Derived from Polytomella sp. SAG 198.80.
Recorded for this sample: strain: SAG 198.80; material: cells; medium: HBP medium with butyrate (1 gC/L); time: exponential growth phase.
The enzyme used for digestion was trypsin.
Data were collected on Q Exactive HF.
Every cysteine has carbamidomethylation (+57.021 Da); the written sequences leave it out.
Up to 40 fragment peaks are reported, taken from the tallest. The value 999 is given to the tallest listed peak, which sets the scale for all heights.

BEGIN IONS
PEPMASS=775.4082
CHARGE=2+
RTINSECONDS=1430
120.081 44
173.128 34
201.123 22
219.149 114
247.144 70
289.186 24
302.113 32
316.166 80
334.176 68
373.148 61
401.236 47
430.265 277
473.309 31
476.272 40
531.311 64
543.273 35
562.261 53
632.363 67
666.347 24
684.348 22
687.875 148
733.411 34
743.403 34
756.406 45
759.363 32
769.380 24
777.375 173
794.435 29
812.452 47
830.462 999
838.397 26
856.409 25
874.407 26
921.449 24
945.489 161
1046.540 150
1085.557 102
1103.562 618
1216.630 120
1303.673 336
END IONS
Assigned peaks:
430.265 y4
531.311 y5 +T
632.363 y6 +T
733.411 y7 +T
830.462 y8 +P
945.489 y9 +D
1046.540 y10 +T
1103.562 y11 +G
1216.630 y12 +L
1303.673 y13 +S
247.144 b2 +FV
334.176 b3 +S
812.452 y8-H2O
1085.557 y11-H2O
543.273 y11-H2O^2
316.166 b3-H2O
219.149 a2
173.128 int SL-CO
201.123 int SL
120.081 Imm-F
Peptide: FVSLGTDPTTTPSVK (confidence 0.99)
Modified residues: none; Formula: C69H112N16O24; Theoretical neutral mass: 1548.8035 Da; Error: -1.1 ppm; Intensity explained: 79%; Bond coverage: 10 of 14; Protein: VHS domain-containing protein (PPAR00522_LOCUS4431, A0A7S0YBW1); Measured neutral mass: 1548.802 Da